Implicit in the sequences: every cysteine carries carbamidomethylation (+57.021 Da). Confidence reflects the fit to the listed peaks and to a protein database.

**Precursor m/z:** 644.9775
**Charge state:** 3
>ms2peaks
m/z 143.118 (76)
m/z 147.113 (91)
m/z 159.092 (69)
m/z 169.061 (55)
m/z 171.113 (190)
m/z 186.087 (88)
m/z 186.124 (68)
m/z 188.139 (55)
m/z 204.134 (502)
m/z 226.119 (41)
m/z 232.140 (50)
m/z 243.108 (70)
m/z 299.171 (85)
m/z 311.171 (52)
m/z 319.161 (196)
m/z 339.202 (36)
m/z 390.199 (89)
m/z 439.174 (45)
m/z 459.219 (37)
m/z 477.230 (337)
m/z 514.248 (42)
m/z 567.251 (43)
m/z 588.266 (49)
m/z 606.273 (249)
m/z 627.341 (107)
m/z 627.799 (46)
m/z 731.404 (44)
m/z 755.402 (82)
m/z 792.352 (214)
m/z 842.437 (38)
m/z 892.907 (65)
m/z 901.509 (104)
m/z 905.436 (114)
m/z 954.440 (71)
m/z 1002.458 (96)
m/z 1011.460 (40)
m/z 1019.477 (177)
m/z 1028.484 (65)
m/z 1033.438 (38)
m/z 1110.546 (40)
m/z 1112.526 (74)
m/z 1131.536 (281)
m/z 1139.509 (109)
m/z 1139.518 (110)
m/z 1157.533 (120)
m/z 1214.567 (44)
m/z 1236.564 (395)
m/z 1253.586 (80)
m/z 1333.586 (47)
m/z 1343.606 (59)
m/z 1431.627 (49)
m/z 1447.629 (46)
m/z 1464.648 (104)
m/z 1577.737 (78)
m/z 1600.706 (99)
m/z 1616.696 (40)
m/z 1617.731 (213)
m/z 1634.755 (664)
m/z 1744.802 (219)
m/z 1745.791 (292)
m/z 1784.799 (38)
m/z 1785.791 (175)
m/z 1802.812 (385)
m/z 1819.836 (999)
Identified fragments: -
Proposed sequence: unassigned
Measured neutral mass: 1931.911 Da

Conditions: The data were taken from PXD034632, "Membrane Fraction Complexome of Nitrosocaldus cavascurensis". Source organism: Candidatus Nitrosocaldus cavascurensis. The sample: material: cell membrane fraction; medium: freshwater medium with 1 mM ammonium chloride and 1 mM pyruvate; setting: bioreactor batch culture at 68 °C, pH 7.0; extract: n-dodecyl-beta-D-maltoside solubilized membrane proteins, blue-native PAGE gel bands. The peptides come from proteins digested with trypsin. Data acquired on Q Exactive HF. Note that fragments of known charge are reported as if singly charged.